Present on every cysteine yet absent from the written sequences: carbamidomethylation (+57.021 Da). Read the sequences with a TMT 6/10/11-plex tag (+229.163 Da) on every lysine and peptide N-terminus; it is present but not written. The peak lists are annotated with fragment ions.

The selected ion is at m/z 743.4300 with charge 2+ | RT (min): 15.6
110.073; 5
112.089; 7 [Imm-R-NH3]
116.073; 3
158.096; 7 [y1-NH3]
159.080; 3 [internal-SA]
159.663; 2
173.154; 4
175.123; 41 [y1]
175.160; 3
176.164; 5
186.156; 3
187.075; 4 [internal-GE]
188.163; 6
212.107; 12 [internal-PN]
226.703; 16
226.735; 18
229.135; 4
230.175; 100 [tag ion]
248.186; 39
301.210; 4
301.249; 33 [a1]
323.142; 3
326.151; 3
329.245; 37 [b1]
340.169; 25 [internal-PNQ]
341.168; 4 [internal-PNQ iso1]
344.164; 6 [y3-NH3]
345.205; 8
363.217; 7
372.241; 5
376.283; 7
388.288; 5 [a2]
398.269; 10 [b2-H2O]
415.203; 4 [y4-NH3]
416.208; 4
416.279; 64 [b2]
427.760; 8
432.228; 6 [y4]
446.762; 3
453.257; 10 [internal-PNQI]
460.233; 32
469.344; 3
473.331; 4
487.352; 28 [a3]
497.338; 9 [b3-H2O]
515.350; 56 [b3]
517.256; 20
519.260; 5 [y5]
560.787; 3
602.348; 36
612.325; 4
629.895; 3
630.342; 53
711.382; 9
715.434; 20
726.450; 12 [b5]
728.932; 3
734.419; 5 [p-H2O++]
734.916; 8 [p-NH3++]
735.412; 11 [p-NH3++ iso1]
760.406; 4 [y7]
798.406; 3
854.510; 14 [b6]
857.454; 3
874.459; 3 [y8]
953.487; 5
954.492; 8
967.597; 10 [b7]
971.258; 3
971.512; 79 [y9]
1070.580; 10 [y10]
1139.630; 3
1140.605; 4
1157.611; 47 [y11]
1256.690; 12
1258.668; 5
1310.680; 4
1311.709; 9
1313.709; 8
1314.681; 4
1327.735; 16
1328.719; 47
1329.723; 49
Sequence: VSVPNQISAGER
Posterior probability: 0.99
Other possibilities: none
Elemental formula: C60[13C]4H109N18[15N]O21
Explained intensity: 56%
Cleavages seen: 9 of 11
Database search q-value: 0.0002
Precursor neutral mass: 1484.845 Da
Residues the ladder does not order: A9-E11

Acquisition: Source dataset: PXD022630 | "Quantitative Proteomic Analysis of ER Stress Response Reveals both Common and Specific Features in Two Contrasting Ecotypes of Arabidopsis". Sample from Arabidopsis thaliana. The sample: material: whole seedlings. Peptides were produced with trypsin as the protease. Instrument: Q Exactive, HCD.